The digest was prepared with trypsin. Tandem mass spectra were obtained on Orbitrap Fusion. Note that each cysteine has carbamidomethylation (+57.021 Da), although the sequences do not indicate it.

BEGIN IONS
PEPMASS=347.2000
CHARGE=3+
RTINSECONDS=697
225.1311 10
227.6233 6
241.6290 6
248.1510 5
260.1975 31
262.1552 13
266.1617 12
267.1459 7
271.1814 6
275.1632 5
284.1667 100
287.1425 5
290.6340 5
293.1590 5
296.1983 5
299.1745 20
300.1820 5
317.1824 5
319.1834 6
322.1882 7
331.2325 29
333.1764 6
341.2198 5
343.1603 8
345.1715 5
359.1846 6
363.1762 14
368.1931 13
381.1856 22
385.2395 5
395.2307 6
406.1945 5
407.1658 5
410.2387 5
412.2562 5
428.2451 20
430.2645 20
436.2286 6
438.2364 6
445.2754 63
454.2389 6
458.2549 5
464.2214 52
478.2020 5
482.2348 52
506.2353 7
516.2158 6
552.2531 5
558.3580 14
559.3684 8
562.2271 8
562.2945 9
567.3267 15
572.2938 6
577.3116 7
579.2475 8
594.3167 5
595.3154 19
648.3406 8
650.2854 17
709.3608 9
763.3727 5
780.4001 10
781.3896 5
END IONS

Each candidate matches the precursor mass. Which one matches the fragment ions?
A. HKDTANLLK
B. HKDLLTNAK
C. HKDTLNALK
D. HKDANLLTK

C, HKDTLNALK. Per candidate, the matched b and y ions number 6 for A, 2 for B, 10 for C and 2 for D.

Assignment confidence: confident, 99%
Ion assignments: b2-H2O 248.1510; y2 260.1975; b2 266.1617; y3 331.2325; b3-H2O 363.1762; b3 381.1856; LNAL internal 412.2562; y4-NH3 428.2451; b8-H2O^2 438.2364; y4 445.2754; a4 454.2389; b4-H2O 464.2214; b4 482.2348; y5 558.3580; a5 567.3267; b5-H2O 577.3116; b5 595.3154; b6 709.3608; b7-NH3 763.3727; b7 780.4001